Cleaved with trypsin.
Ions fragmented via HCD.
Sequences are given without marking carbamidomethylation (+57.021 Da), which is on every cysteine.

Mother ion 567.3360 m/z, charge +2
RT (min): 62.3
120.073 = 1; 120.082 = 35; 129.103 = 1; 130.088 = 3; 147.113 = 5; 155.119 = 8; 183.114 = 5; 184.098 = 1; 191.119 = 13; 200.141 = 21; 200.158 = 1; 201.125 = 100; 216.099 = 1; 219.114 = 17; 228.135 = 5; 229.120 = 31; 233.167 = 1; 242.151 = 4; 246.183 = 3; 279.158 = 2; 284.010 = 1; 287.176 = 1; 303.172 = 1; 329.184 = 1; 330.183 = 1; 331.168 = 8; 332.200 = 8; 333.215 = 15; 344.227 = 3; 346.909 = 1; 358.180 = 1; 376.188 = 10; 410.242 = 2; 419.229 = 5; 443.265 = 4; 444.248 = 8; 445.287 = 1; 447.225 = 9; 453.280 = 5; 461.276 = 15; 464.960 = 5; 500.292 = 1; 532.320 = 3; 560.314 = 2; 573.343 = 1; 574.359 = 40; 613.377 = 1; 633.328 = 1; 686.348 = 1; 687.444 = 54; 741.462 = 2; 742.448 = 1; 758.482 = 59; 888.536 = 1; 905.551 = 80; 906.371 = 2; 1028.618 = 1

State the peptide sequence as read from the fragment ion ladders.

The precursor at m/z 567.3360 with charge 2+ has a neutral mass of 1132.657 Da.

Start at 19.018 (water plus a proton) and follow the y series from the C-terminus:
y1 147.113: +128.095 = K
y2 246.183: +99.070 = V
y3 333.215: +87.032 = S
y4 461.276: +128.061 = Q
y5 574.359: +113.083 = L/I
y6 687.444: +113.085 = L/I
y7 758.482: +71.038 = A
y8 905.551: +147.069 = F
Delta mass, final y ion to intact peptide (MH+): 228.11 = a gap, perhaps D + L/I, or E + V

Reading the b ions from the N-terminus, with a proton (1.007) as the start:
b2 229.120: +228.113 = a gap, perhaps D + L/I, or E + V, or M + P
b3 376.188: +147.068 = F
b4 447.225: +71.037 = A
b5 560.314: +113.089 = L/I

Reading, N- to C-terminus: [gap 228.113]FALLQSVK (unresolved stretches are given as masses). Mass does not tell L from I, so L stands for either.

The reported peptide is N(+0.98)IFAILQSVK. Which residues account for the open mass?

228.113 Da is N(+0.98)I, whose residues add up to 228.111.
Its calculated mass is 1132.649 Da, and the precursor gives 1132.657.

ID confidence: 99%
Annotated peaks: Imm-F (120.082), y1-H2O (129.103), y1-NH3 (130.088), y1 (147.113), FA-CO internal (191.119), a2 (201.125), QS internal (216.099), FA internal (219.114), b2 (229.120), LQ internal (242.151), y2 (246.183), LQS internal (329.184), IFA internal (332.200), y3 (333.215), y6++ (344.227), b3-H2O (358.180), b3 (376.188), a4 (419.229), y4-H2O (443.265), y4-NH3 (444.248), IFAI internal (445.287), b4 (447.225), y8++ (453.280), y4 (461.276), a5 (532.320), b5 (560.314), y5 (574.359), y6 (687.444), y7-NH3 (741.462), y7 (758.482), y8 (905.551)